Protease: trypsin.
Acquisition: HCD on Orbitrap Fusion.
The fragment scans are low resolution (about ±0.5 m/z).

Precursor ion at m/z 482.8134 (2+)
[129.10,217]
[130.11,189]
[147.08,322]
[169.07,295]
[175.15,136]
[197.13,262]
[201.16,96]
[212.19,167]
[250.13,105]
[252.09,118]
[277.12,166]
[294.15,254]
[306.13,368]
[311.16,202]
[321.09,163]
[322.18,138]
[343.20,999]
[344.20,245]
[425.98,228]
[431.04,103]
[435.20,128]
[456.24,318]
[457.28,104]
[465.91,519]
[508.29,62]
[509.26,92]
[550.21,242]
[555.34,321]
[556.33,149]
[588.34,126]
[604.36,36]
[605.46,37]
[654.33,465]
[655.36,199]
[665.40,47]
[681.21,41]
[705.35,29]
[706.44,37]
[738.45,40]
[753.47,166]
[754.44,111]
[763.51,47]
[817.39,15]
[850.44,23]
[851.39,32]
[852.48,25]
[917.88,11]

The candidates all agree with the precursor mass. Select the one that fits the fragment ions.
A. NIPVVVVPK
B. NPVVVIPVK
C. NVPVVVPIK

Option B.

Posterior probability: 99%
Interpreted peaks: y1-H2O = 129.10, y1 = 147.08, b2 = 212.19, b3-NH3 = 294.15, b3 = 311.16, y3 = 343.20, y8++ = 425.98, y4 = 456.24, y4 13C = 457.28, b5 = 509.26, y5 = 555.34, y5 13C = 556.33, b6-H2O = 604.36, b6-NH3 = 605.46, y6 = 654.33, y6 13C = 655.36, y7 = 753.47, y8 = 850.44